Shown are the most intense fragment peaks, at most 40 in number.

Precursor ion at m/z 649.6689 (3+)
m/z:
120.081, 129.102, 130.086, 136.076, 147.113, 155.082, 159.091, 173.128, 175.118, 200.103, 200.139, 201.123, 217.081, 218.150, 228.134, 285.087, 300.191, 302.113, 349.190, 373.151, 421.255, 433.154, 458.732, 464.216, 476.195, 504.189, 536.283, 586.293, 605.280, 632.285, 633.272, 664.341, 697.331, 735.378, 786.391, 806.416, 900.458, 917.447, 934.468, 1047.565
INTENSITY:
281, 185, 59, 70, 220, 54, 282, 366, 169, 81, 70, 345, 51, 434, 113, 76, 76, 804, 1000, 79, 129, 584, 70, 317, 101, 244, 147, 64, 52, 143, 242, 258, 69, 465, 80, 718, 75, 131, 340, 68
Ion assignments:
- y1 +R, 175.118
- y3 +FV, 421.255
- y4 +D, 536.283
- y5 +Q, 664.341
- y6 +A, 735.378
- y7 +A, 806.416
- y8 +Q, 934.468
- y9 +L, 1047.565
- b2 +SL, 201.123
- b3 +V, 300.191
- y8-NH3, 917.447
- y8-H2O(2+), 458.732
- a2, 173.128
- int(QA), 200.103
- int(VQ-CO), 200.139
- int(SE), 217.081
- int(VQ), 228.134
- imm F, 120.081
Sequences that fit:
1. SLVQASEANLQAAQDFVR (0.99)
Modified residues: none | Chemical formula: C83H135N25O29 | Theoretical neutral mass: 1945.9858 Da | Precursor mass error: -0.5 ppm | Share of listed intensity explained: 43% | Specificity: one end was not made by the enzyme

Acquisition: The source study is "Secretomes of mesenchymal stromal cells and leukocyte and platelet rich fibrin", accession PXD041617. The sample originates from Homo sapiens. Recorded for this sample: material: L-PRF conditioned medium; extract: conditioned medium, 3 kDa ultrafiltration. The digesting enzyme was trypsin. The instrument in this experiment was LTQ Orbitrap Elite; ions were fragmented by HCD.